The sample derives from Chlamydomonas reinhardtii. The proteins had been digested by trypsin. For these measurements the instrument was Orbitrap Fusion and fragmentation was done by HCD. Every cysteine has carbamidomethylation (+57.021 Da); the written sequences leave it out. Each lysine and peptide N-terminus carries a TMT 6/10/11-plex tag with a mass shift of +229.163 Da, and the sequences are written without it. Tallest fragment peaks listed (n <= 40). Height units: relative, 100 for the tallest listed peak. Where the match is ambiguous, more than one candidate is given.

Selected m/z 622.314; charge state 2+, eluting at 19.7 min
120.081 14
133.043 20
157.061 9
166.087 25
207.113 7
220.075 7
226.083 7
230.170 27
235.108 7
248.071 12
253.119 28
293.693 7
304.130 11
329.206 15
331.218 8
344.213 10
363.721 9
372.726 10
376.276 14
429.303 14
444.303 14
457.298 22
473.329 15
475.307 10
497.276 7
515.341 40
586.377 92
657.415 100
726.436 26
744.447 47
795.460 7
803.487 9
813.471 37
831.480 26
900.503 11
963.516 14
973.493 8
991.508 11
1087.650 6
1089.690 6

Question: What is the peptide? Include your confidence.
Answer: TLAAASSCSF
How sure: 99%

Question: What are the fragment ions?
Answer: Imm-F 120.081; Imm-C(cam) 133.043; y1 166.087; internal-SC-CO 220.075; tag ion 230.170; y2-H2O 235.108; internal-SC 248.071; y2 253.119; b1 331.218; b2 444.303; b3 515.341; b4 586.377; b5 657.415; b6-H2O 726.436; b6 744.447; a7 803.487; b7-H2O 813.471; b7 831.480; a8 963.516; b8-H2O 973.493; b8 991.508